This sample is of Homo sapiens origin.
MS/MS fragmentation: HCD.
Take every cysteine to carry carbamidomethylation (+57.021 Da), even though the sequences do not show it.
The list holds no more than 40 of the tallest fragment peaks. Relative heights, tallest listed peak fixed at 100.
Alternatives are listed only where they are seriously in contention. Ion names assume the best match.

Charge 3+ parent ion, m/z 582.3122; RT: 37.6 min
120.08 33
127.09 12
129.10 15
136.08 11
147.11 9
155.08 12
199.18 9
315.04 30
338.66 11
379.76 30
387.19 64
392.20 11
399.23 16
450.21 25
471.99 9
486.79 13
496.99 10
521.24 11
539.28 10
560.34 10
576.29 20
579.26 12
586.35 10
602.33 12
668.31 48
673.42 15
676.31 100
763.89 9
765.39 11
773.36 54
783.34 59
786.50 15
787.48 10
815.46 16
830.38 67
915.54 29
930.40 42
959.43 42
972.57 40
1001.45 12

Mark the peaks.
450.21 → y4
579.26 → y5
676.31 → y6
338.66 → y6++
773.36 → y7
387.19 → y7++
830.38 → y8
959.43 → y9
560.34 → b4
673.42 → b5
786.50 → b6
915.54 → b7
972.57 → b8
486.79 → b8++
127.09 → int GP-CO
155.08 → int GP
120.08 → immonium F

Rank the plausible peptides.
KRFQLLEGPPESMGR, 99%

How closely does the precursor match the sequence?
Calculated m/z 582.3103 implies an error of +3.3 ppm.

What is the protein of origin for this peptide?
Rab GDP dissociation inhibitor alpha (GDI1, P31150), residues 54 to 68.

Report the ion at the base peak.
Ion y6 is the peak at m/z 676.31: the last 6 residues (PESMGR), charge 1+.